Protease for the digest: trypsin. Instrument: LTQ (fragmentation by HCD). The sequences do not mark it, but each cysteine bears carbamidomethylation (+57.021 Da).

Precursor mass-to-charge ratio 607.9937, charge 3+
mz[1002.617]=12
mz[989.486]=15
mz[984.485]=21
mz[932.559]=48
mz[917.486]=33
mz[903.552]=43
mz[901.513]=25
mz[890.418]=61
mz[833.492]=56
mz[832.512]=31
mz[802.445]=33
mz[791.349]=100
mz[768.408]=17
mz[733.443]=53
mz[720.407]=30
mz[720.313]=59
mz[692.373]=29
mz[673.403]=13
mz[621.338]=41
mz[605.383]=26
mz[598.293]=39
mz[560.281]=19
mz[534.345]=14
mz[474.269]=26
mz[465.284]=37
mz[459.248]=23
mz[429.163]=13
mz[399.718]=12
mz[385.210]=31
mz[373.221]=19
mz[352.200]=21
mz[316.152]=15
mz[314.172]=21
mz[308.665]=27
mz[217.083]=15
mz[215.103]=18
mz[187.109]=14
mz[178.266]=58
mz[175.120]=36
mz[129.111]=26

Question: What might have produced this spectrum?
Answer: ITHIPTGIVVACQQER (prob. 0.99)

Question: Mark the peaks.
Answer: 791.349 y6, 890.418 y7, 720.313 y5, 833.492 b8, 932.559 b9, 465.284 b4, 175.120 y1, 720.407 b7, 352.200 b3, 560.281 y4, 989.486 y8

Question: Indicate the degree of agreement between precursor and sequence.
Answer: The calculated m/z is 607.9928, so the error is +1.4 ppm.

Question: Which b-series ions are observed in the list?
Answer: b3, b4, b7, b8 and b9.